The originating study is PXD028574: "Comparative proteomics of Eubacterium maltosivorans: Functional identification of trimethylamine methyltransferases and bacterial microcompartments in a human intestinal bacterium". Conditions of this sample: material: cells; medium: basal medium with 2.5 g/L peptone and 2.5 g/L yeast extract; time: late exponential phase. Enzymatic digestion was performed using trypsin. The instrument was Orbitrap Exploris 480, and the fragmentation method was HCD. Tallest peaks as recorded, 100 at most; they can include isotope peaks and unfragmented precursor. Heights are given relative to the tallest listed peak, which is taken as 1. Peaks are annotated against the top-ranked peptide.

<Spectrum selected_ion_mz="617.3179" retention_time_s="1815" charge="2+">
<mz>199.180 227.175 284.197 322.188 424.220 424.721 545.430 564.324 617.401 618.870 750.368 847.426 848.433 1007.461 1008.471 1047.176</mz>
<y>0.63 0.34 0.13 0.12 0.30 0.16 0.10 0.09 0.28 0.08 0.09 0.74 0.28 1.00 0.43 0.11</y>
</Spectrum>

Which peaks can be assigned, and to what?
ion	m/z
y2 +FR	322.188
y7	847.426
y7^2	424.220
y9 +GC	1007.461
b2 +LL	227.175
b3 +G	284.197
a2	199.180
y7^2 iso1	424.721
y7 iso1	848.433
y9 iso1	1008.471

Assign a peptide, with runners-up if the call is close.
LLGCPGELEFR (almost certain, 99%)

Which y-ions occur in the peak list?
y2, y7 and y9.

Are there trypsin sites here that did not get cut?
No missed cleavages.